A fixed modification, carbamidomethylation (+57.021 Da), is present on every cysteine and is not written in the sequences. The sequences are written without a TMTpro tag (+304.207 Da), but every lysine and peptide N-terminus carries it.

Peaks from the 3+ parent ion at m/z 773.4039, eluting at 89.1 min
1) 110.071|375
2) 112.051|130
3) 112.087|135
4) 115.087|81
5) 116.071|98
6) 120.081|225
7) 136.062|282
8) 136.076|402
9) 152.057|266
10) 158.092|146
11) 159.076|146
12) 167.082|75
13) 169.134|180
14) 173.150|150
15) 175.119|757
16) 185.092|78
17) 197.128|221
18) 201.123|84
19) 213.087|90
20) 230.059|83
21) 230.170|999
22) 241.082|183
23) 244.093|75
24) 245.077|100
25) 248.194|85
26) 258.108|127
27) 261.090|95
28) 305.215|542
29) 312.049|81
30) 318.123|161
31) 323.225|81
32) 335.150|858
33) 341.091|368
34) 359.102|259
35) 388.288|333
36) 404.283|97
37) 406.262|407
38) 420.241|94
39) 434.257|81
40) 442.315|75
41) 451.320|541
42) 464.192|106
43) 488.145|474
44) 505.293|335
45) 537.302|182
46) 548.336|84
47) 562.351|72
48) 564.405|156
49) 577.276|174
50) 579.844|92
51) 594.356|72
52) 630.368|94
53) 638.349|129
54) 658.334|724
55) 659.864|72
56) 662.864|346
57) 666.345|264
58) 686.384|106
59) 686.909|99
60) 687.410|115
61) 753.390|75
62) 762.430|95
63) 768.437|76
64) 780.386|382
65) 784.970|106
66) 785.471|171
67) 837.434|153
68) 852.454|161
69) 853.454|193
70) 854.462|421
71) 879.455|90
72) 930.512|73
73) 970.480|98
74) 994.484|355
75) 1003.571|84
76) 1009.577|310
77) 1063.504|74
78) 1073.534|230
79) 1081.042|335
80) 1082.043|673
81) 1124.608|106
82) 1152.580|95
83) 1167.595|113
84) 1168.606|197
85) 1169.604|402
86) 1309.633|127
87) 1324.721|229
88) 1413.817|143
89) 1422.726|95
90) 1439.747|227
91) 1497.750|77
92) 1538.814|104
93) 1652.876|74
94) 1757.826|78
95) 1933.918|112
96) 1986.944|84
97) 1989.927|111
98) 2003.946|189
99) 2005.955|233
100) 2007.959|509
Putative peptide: TMENVDSLDKLECR
P(correct): 99%
PTMs: only the fixed ones
Chemical formula: C84[13C]14H166N22[15N]4O33S2
Precursor error: -0.2 ppm
Backbone bonds with an ion: 12 of 13
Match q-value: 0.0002
Organism: Homo sapiens
Assignments: 335.150 = y2, 175.119 = y1, 305.215 = intact tag, 406.262 = b1, 780.386 = b4, 994.484 = b6, 662.864 = y8²⁺, 505.293 = y5²⁺, 1009.577 = y5, 666.345 = b3, 1324.721 = y8, 1439.747 = y9, 537.302 = b2, 577.276 = y4, 318.123 = y2-NH3, 158.092 = y1-NH3, 112.087 = immonium R-NH3, 638.349 = a3, 1309.633 = b9, 464.192 = y3, 1124.608 = y6, 1538.814 = y10, 1422.726 = y9-NH3, 879.455 = b5, 1063.504 = b7-H2O

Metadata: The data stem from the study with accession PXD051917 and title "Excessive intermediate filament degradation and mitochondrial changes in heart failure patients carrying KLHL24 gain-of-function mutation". Origin (species): Homo sapiens. Peptides were generated by digestion with trypsin. The instrument was Orbitrap Exploris 480, and the fragmentation method was HCD.